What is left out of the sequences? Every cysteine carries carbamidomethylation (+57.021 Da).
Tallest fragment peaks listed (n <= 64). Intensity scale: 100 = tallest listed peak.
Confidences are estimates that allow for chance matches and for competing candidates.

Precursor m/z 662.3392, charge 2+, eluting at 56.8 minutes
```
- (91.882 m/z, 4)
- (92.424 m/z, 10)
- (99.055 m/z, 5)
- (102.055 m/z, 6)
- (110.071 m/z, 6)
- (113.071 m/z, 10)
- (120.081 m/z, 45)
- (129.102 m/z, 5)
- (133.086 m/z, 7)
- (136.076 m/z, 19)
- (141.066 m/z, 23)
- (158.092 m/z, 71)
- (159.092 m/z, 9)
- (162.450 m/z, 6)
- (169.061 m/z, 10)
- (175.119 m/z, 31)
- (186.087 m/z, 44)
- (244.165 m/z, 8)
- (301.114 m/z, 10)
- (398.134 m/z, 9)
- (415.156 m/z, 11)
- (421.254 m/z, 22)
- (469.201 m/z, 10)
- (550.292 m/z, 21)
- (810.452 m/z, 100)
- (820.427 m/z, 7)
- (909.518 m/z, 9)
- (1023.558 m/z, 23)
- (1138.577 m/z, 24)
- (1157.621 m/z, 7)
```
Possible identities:
1) NADNVFLEFVR (prob. 0.99)
Modifications: none | Calculated monoisotopic mass: 1322.6619 Da | Mass error: +1.5 ppm | Share of listed intensity explained: 76% | Backbone bonds with an ion: 7 of 10
Ions assigned: y6 at 810.452, a2 at 158.092, imm F at 120.081, b2 at 186.087, y1 at 175.119, y9 at 1138.577, y8 at 1023.558, y3 at 421.254, y4 at 550.292, b4 at 415.156, b2-NH3 at 169.061, b3 at 301.114, y7 at 909.518, b4-NH3 at 398.134, imm E at 102.055

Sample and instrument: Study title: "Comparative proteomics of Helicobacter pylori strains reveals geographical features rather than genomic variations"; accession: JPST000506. Proteolytic enzyme: trypsin.